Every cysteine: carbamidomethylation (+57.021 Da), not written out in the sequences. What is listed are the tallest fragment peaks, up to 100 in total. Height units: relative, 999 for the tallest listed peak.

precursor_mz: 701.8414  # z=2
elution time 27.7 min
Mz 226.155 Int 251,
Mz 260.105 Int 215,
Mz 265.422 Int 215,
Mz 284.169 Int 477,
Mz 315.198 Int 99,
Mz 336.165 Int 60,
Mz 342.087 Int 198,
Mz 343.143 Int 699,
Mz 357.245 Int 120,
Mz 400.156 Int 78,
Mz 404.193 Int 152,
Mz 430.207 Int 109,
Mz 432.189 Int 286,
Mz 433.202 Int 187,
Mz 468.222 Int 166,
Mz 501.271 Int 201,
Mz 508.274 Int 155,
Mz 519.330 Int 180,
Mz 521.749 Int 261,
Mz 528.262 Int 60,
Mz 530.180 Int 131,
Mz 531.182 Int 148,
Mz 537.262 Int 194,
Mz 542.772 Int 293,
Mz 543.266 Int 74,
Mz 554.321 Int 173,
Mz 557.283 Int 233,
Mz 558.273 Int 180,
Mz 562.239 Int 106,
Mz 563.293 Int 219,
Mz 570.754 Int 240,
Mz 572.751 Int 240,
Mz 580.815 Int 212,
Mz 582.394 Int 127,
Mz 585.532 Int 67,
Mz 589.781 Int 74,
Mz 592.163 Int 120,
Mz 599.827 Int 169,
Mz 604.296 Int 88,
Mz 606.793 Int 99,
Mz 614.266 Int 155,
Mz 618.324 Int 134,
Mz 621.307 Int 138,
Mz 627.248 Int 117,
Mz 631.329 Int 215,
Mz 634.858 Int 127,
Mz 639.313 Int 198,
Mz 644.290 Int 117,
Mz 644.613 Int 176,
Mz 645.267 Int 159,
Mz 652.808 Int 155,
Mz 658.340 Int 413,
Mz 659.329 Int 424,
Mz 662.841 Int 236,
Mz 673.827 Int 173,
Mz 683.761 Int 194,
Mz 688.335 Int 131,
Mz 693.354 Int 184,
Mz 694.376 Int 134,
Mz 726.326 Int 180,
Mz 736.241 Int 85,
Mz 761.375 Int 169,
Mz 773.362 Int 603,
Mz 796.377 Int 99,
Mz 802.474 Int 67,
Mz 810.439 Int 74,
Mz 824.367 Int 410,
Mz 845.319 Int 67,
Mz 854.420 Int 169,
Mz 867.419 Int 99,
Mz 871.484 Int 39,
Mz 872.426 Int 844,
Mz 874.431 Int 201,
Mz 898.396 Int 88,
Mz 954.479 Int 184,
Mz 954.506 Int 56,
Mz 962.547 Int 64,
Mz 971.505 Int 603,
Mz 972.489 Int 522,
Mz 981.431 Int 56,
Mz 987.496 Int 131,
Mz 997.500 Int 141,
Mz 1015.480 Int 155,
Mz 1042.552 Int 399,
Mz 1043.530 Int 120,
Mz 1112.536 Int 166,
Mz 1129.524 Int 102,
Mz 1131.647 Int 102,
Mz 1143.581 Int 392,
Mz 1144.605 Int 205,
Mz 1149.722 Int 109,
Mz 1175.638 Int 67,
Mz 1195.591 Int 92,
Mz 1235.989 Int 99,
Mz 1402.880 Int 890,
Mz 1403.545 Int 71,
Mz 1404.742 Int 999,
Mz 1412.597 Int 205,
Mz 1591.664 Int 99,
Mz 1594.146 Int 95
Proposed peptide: VCTAVVDTCLHK
Reliability: near certain, 99%
Elemental formula: C58H99N17O19S2
Share of listed intensity explained: 29%
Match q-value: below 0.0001
Neutral mass: 1401.668 Da
Explained peaks: 284.17 is y2, 557.28 is y4, 658.34 is y5, 773.36 is y6, 872.43 is y7, 971.51 is y8, 1042.55 is y9, 1143.58 is y10, 260.11 is b2, 432.19 is b4, 854.42 is y7-H2O, 954.48 is y8-NH3, 563.29 is y10-H2O 2+, 343.14 is b3-H2O, 404.19 is a4

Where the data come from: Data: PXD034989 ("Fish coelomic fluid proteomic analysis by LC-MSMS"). enzyme=trypsin. Spectra were acquired on timsTOF Pro.